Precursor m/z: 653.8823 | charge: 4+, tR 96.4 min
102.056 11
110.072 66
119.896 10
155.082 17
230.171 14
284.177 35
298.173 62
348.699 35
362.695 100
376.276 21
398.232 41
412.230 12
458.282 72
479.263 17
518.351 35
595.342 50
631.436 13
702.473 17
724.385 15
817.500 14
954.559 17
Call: [TMT6plex]-EVHEVLLPGLQTLHDALAAK[TMT6plex] [high]
Modified residues: a TMT 6/10/11-plex tag on the N-terminus and a TMT 6/10/11-plex tag on K20 | Explained intensity: 82% | Cleavages seen: 10 of 19 | Protein: Fumarate hydratase, mitochondrial (fh, Q7SX99) | Protein positions: 201-220 | Organism: Danio rerio
Assignments: 102.056 is imm(E); 110.072 is imm(H); 155.082 is int. PG; 230.171 is intact tag; 298.173 is b3++; 362.695 is b4++; 376.276 is y1; 412.230 is b5++; 458.282 is b2; 479.263 is int. HEVL; 518.351 is y3; 595.342 is b3; 631.436 is y4; 702.473 is y5; 724.385 is b4; 817.500 is y6; 954.559 is y7

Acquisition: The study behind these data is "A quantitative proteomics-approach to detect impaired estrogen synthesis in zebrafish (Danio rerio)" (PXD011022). The sample is from Danio rerio. Zebrafish were exposed for 21 days to the aromatase inhibitor fadrozole at 0, 0.1, 1 and 10 µg/L in a fish short-term reproduction assay to link aromatase inhibition with reproductive effects. Liver and gonad proteomes of each sex were quantified by TMT-6plex, with the dose groups and replicates pooled into one multiplexed run per tissue. Tissue homogenized in urea/thiourea/CHAPS/TEAB; TCEP reduction, iodoacetamide alkylation, overnight trypsin digestion; TMT-6plex labelling and pooling; nanoLC gradient 5–95% acetonitrile, data-dependent acquisition on Q Exactive. Sample conditions: material: testis; time: 21 days exposure. Proteins were digested with trypsin. Mass spectrometer used: Q Exactive.